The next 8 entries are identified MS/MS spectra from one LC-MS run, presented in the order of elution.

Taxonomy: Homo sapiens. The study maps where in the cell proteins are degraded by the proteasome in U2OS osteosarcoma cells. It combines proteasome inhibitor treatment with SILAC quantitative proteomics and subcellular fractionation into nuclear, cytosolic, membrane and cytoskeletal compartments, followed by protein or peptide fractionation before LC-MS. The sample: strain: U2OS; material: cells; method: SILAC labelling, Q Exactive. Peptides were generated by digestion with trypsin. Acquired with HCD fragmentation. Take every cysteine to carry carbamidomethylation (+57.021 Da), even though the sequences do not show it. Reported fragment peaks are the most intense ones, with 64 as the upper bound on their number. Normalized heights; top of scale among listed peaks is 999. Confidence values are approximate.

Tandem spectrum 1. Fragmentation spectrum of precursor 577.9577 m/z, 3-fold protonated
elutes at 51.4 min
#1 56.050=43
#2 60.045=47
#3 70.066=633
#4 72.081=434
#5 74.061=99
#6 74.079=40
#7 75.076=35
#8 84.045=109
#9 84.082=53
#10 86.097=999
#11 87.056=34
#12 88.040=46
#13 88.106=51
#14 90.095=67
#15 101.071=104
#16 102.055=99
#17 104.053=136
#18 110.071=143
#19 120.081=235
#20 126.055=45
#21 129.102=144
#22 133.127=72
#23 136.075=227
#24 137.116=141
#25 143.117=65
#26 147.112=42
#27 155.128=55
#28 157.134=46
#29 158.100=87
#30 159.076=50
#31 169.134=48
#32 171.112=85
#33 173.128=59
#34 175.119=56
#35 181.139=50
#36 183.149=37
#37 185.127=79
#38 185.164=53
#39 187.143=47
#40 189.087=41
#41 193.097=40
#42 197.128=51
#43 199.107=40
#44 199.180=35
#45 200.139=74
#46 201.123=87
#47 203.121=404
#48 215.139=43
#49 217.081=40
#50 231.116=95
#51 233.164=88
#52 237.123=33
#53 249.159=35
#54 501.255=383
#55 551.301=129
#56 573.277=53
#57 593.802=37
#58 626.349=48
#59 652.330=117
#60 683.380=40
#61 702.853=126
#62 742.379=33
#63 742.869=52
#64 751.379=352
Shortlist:
#1 MVPTSDKGRFYAFGR, probability 90%
Formula: C78H118N22O21S
Measured neutral mass: 1730.851 Da
Stretches of unproven order: M1-V2, S5-D6, K7-G14
Identified fragments: 60.045 -> imm S; 70.066 -> imm P; 72.081 -> imm V; 74.061 -> imm T; 84.082 -> imm K-NH3; 88.040 -> imm D; 104.053 -> imm M; 120.081 -> imm F; 136.075 -> imm Y; 169.134 -> VP-CO internal; 171.112 -> PT-CO internal; 175.119 -> y1; 189.087 -> TS internal; 197.128 -> VP internal; 199.107 -> PT internal; 203.121 -> a2; 231.116 -> b2; 501.255 -> y13+++; 551.301 -> y9++; 652.330 -> y11++; 702.853 -> y12++; 742.379 -> y13-H2O++; 742.869 -> y13-NH3++; 751.379 -> y13++

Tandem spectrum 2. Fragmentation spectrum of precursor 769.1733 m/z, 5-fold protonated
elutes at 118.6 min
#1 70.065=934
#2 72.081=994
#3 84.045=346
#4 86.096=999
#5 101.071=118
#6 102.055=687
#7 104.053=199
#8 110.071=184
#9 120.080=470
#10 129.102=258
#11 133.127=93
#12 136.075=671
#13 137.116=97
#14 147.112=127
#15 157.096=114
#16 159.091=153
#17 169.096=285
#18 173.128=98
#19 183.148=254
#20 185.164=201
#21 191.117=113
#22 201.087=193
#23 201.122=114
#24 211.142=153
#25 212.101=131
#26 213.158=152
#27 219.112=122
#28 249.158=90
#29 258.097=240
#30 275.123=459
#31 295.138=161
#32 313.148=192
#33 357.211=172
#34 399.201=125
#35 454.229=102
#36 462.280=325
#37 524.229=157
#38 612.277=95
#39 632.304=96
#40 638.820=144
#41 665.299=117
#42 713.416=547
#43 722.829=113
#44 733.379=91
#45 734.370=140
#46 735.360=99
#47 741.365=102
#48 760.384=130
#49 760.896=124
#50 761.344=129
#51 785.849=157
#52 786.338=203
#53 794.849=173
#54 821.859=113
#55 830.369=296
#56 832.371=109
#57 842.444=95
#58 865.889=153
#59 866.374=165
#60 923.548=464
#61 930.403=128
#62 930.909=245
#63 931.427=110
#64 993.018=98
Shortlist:
#1 HHPSNKEEEGLAN[Deamidated]GSAAEPAMPNTYGVEPLPQEVLK, probability 85%
#2 HHPSN[Deamidated]KEEEGLANGSAAEPAMPNTYGVEPLPQEVLK, probability 5%
The peaks do not settle the modification site.
Formula: C166H257N45O58S
Measured neutral mass: 3840.830 Da
Stretches of unproven order: P3-N13, G14-S15, P19-M21, P22-E28, P29-L30, P31-L35
Identified fragments for the first candidate: 70.065 -> imm P; 72.081 -> imm V; 84.045 -> imm E-H2O; 86.096 -> imm L/I; 101.071 -> imm Q; 102.055 -> imm E; 104.053 -> imm M; 110.071 -> imm H; 129.102 -> y1-H2O; 136.075 -> imm Y; 147.112 -> y1; 157.096 -> GV internal; 169.096 -> PA internal; 183.148 -> PL-CO internal; 185.164 -> VL-CO internal; 201.087 -> AE internal; 211.142 -> PL internal; 212.101 -> PN internal; 213.158 -> VL internal; 275.123 -> b2; 295.138 -> PNT-H2O internal; 313.148 -> PNT internal; 357.211 -> y6++; 454.229 -> PQEV internal; 462.280 -> y8++; 612.277 -> PAMPNT internal; 632.304 -> PNTYGV internal; 713.416 -> y6; 722.829 -> b13++; 785.849 -> b15-H2O++; 786.338 -> b15-NH3++; 794.849 -> b15++; 821.859 -> b16-NH3++; 830.369 -> b16++; 842.444 -> y15++; 865.889 -> b17++; 923.548 -> y8; 930.403 -> b18++; 930.909 -> b18++ iso1

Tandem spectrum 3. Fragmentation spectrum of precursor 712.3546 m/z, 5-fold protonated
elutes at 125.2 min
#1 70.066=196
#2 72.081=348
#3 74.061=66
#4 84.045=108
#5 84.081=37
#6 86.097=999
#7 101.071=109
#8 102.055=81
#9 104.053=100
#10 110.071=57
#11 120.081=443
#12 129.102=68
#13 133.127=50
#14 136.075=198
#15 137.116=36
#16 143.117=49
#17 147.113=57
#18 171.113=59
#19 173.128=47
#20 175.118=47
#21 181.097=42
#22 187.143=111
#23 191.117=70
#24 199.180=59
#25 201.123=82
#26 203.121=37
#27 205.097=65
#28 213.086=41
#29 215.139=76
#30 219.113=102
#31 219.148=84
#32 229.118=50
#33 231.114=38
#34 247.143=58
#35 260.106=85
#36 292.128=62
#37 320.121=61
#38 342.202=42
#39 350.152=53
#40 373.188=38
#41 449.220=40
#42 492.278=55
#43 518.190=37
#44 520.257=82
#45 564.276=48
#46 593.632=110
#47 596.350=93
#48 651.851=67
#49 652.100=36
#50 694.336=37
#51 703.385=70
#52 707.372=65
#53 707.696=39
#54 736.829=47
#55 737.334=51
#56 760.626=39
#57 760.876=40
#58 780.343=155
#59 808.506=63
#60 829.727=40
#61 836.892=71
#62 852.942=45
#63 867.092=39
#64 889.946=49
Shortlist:
#1 FAMVAPDVQIEDGKGTILISSEEGETEANNHKK, probability 90%
Formula: C152H245N41O55S
Measured neutral mass: 3556.737 Da
Stretches of unproven order: F1-A2, P6-Q9, I10-L18, S21-E23, G24-K32
Identified fragments: 70.066 -> imm P; 72.081 -> imm V; 74.061 -> y1++; 84.045 -> imm E-H2O; 84.081 -> imm K-NH3; 86.097 -> imm L/I; 101.071 -> imm Q; 102.055 -> imm E; 104.053 -> imm M; 110.071 -> imm H; 120.081 -> imm F; 129.102 -> y1-H2O; 143.117 -> VA-CO internal; 147.113 -> y1; 171.113 -> VA internal; 173.128 -> IS-CO internal; 187.143 -> TI-CO internal; 191.117 -> a2; 201.123 -> IS internal; 203.121 -> MV-CO internal; 213.086 -> PD internal; 215.139 -> TI internal; 219.113 -> b2; 231.114 -> MV internal; 350.152 -> b3; 373.188 -> AMVA internal; 449.220 -> b4; 520.257 -> b5; 564.276 -> y10++; 736.829 -> y13++; 737.334 -> y13++ iso1; 780.343 -> y14++; 836.892 -> y15++; 867.092 -> y24+++

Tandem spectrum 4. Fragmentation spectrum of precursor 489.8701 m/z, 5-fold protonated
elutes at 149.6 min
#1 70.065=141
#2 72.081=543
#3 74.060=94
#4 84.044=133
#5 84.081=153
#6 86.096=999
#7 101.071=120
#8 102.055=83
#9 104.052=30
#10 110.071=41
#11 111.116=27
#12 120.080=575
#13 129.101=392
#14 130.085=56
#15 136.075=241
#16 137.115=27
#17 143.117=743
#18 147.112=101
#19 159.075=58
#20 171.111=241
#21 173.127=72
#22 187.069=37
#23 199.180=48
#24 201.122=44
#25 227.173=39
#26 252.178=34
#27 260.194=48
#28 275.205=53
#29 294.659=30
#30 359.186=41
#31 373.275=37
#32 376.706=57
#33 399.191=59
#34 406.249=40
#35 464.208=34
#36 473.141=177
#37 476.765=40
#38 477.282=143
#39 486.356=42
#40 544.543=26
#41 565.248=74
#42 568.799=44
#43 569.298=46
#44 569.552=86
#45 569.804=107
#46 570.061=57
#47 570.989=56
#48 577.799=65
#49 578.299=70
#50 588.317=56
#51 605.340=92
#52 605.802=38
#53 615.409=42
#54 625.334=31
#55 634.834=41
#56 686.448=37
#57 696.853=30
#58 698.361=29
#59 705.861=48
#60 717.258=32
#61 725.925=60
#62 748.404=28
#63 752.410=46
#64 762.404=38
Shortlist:
#1 AVTGYKDPYSGKLISLFQAMKK, probability 90%
Formula: C113H181N27O31S
Measured neutral mass: 2444.314 Da
Stretches of unproven order: A1-V2, T3-D7, P8-Y9, S10-I14, S15-L16
Identified fragments: 70.065 -> imm P; 72.081 -> imm V; 74.060 -> y1++; 84.044 -> imm Q-NH3; 84.081 -> imm K-NH3; 86.096 -> imm L/I; 101.071 -> imm Q; 104.052 -> imm M; 120.080 -> imm F; 129.101 -> y1-H2O; 130.085 -> y1-NH3; 136.075 -> imm Y; 143.117 -> a2; 147.112 -> y1; 159.075 -> TG internal; 171.111 -> b2; 173.127 -> VT-CO internal; 199.180 -> LI-CO internal; 201.122 -> VT internal; 227.173 -> LI internal; 275.205 -> y2; 294.659 -> y5-NH3++; 359.186 -> b7-H2O++; 376.706 -> y6++; 406.249 -> y3; 464.208 -> GYKD internal; 476.765 -> y8++; 477.282 -> y4; 570.989 -> y15+++; 588.317 -> y5-NH3; 605.340 -> y5; 725.925 -> y13++; 752.410 -> y6

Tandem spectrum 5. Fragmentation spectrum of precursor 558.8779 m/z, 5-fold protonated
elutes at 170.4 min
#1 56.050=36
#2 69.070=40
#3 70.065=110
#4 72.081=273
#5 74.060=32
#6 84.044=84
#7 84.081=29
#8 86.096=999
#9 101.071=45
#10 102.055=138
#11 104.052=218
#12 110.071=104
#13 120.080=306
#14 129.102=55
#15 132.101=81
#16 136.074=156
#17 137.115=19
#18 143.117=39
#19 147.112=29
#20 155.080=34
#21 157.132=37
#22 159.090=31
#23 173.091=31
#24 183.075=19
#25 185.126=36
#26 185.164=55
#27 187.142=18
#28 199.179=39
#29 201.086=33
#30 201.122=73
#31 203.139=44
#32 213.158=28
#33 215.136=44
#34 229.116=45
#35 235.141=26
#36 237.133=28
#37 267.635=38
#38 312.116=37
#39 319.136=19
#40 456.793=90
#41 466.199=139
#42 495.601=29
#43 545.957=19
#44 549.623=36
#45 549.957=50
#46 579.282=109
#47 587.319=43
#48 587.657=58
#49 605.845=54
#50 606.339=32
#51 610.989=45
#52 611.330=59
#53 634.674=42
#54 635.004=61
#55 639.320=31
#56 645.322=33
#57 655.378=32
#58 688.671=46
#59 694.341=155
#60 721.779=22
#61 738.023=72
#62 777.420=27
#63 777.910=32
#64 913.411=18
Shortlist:
#1 HVDNIMFENHTVADRFLDFWRK, probability 90%
Formula: C127H184N36O34S
Measured neutral mass: 2789.353 Da
Stretches of unproven order: H1-V2, D3-N4, E8-H10, T11-R21
Identified fragments: 72.081 -> imm V; 74.060 -> y1++; 84.044 -> imm E-H2O; 84.081 -> imm K-NH3; 86.096 -> imm L/I; 102.055 -> imm E; 104.052 -> imm M; 110.071 -> imm H; 120.080 -> imm F; 129.102 -> y1-H2O; 147.112 -> y1; 159.090 -> imm W; 201.122 -> TV internal; 229.116 -> LD internal; 237.133 -> b2; 466.199 -> b4; 579.282 -> b5; 645.322 -> y15+++; 694.341 -> y16+++; 738.023 -> y17+++; 777.420 -> y12++

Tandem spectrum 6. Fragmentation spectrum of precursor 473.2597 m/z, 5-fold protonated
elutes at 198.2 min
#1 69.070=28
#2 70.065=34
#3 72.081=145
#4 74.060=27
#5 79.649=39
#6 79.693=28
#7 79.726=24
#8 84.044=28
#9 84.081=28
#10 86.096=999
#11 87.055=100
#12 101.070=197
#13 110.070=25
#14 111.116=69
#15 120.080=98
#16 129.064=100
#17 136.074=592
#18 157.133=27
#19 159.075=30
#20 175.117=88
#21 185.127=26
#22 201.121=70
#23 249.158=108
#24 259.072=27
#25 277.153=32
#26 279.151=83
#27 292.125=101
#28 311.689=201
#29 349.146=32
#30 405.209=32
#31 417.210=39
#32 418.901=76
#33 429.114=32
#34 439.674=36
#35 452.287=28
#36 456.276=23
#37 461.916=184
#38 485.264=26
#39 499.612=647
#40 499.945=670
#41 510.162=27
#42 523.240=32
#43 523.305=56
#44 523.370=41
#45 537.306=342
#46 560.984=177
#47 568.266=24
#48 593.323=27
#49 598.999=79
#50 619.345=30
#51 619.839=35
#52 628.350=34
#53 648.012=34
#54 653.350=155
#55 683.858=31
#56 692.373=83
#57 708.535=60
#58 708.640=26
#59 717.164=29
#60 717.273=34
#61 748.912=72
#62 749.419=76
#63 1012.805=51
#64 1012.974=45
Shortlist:
#1 GAYIYNALIEFIRSEYRKR, probability 99%
Formula: C109H168N30O29
Measured neutral mass: 2361.262 Da
Stretches of unproven order: G1-A2, F11-E15, Y16-K18
Identified fragments: 84.044 -> imm E-H2O; 84.081 -> imm K-NH3; 86.096 -> imm L/I; 87.055 -> imm N; 101.070 -> a2; 120.080 -> imm F; 129.064 -> b2; 136.074 -> imm Y; 157.133 -> AL-CO internal; 175.117 -> y1; 185.127 -> AL internal; 249.158 -> YI-CO internal; 277.153 -> YI internal; 292.125 -> b3; 311.689 -> y4++; 349.146 -> YNA internal; 405.209 -> b4; 418.901 -> y9+++; 461.916 -> y10+++; 499.612 -> y11+++; 499.945 -> y11+++ iso1; 537.306 -> y12+++; 560.984 -> y13+++; 568.266 -> b5; 598.999 -> y14+++; 653.350 -> y15+++; 683.858 -> y10-NH3++; 692.373 -> y10++; 748.912 -> y11++; 749.419 -> y11++ iso1

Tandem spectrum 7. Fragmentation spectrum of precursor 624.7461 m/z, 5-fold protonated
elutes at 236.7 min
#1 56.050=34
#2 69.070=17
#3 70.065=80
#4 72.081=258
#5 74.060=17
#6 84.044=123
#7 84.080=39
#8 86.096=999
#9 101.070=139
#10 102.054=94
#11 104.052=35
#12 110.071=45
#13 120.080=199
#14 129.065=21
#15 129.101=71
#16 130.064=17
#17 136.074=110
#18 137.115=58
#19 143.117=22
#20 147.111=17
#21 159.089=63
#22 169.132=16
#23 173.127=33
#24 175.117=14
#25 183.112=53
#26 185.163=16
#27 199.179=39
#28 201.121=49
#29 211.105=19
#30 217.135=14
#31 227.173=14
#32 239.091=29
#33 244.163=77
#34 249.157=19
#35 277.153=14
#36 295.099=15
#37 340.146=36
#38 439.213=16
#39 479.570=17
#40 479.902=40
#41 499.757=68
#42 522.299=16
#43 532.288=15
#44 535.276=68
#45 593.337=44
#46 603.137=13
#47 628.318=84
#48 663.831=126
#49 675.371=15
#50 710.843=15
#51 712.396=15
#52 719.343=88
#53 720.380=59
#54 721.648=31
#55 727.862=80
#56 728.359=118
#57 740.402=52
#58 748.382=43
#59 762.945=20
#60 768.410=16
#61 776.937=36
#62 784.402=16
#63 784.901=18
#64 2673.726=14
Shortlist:
#1 [Gln->pyro-Glu]-QVEVNVRNKILYLIQAWAHAFRNEPK, probability 90%
Formula: C144H223N41O37
Measured neutral mass: 3118.694 Da
Stretches of unproven order: Q1-V2, N5-L13, H19-E24
Identified fragments: 70.065 -> imm P; 72.081 -> imm V; 74.060 -> y1++; 84.044 -> a1; 84.080 -> imm K-NH3; 86.096 -> imm L/I; 101.070 -> imm Q; 102.054 -> imm E; 110.071 -> imm H; 120.080 -> imm F; 129.101 -> y1-H2O; 136.074 -> imm Y; 147.111 -> y1; 159.089 -> imm W; 183.112 -> a2; 199.179 -> IL-CO internal; 211.105 -> b2; 227.173 -> IL internal; 244.163 -> y2; 249.157 -> LY-CO internal; 277.153 -> LY internal; 340.146 -> b3; 439.213 -> b4; 499.757 -> y8++; 535.276 -> y9++; 628.318 -> y10++; 663.831 -> y11++; 719.343 -> y12-NH3++; 727.862 -> y12++; 728.359 -> y12++ iso1; 776.937 -> b13++; 784.402 -> y13++; 784.901 -> y13++ iso1

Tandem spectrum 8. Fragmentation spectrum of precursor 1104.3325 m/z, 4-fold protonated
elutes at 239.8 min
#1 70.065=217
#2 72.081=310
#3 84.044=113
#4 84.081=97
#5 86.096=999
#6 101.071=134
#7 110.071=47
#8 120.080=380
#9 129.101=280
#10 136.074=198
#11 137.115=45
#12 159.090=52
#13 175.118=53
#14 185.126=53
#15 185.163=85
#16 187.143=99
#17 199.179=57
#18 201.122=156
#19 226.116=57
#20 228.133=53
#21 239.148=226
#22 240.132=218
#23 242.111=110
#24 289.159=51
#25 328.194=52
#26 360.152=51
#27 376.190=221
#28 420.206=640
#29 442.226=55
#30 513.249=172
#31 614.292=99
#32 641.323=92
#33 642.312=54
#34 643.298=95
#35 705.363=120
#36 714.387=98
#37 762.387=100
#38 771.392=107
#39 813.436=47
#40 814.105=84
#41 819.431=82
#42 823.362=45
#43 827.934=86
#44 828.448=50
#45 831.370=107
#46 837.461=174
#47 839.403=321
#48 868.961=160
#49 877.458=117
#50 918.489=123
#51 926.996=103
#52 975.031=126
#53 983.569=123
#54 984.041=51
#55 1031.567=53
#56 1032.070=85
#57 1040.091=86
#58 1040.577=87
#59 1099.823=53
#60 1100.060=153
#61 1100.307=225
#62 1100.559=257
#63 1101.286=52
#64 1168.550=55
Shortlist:
#1 QKAEADKNDKAVKDLVVLLFETALLSSGFSLEDPQTHSNR, probability 90%
Formula: C193H313N53O65
Measured neutral mass: 4413.301 Da
Stretches of unproven order: Q1-A3, E4-D6, N8-L15, F20-L25, S26-D33, P34-Q35
Identified fragments: 70.065 -> imm P; 72.081 -> imm V; 84.044 -> imm E-H2O; 84.081 -> imm K-NH3; 86.096 -> imm L/I; 101.071 -> a1; 110.071 -> imm H; 120.080 -> b2-H2O++; 175.118 -> y1; 185.126 -> AL internal; 201.122 -> LS internal; 226.116 -> PQ internal; 239.148 -> b2-H2O; 240.132 -> b2-NH3; 289.159 -> y2; 328.194 -> b3; 376.190 -> y3; 420.206 -> y7++; 513.249 -> y4; 614.292 -> y5; 641.323 -> b12-NH3++; 643.298 -> b6; 705.363 -> b13-NH3++; 762.387 -> b14-H2O++; 771.392 -> b7; 827.934 -> b15++; 831.370 -> y15++; 839.403 -> y7; 868.961 -> b16-NH3++; 877.458 -> b16++; 918.489 -> b17-NH3++; 926.996 -> b17++; 975.031 -> b18-NH3++; 1031.567 -> b19-NH3++; 1032.070 -> b19-NH3++ iso1; 1040.091 -> b19++; 1099.823 -> precursor-H2O++++; 1100.060 -> precursor-NH3++++; 1100.307 -> precursor-NH3++++ iso1; 1100.559 -> precursor-NH3++++ iso2; 1168.550 -> y21++